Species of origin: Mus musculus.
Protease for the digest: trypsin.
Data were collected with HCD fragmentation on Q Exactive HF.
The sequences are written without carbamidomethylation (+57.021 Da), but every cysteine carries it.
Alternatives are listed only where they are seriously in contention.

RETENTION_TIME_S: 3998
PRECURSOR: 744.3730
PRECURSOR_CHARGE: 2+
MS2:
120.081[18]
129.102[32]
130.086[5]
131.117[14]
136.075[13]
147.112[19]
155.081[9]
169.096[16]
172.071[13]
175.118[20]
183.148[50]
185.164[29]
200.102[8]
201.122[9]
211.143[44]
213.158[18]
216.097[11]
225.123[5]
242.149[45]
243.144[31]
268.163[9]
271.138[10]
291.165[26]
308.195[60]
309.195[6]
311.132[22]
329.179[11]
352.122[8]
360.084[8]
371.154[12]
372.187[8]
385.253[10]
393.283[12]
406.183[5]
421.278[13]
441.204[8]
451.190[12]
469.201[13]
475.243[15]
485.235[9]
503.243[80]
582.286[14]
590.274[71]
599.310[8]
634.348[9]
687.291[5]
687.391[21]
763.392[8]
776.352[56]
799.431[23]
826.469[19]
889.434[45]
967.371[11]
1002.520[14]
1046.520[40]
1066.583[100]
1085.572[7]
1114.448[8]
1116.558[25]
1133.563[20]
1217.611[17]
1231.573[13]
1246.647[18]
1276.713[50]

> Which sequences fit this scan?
{"GGGVTNLLWSPDGSK": "99%"}

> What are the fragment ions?
y_1 +K 147.11, y_3 +GS 291.17, y_5 +PD 503.24, y_6 +S 590.27, y_7 +W 776.35, y_8 +L 889.43, y_9 +L 1002.52, y_10 +N 1116.56, y_11 +T 1217.61, b_3 +GGG 172.07, b_4 +V 271.14, b_5 +T 372.19, b_7 +NL 599.31, y_1-H2O 129.10, y_1-NH3 130.09, y_5-H2O 485.24, b_6-NH3 469.20, b_7-NH3 582.29, a_4 243.14, int(TNL) 329.18
Likely also present: LPPIPAVPTSEPLR (2+), giving y_1 175.12, b_2 211.14, b_3 308.20, y_3 385.25, b_4 421.28, y_7 799.43, y_10 1066.58, y_12 1276.71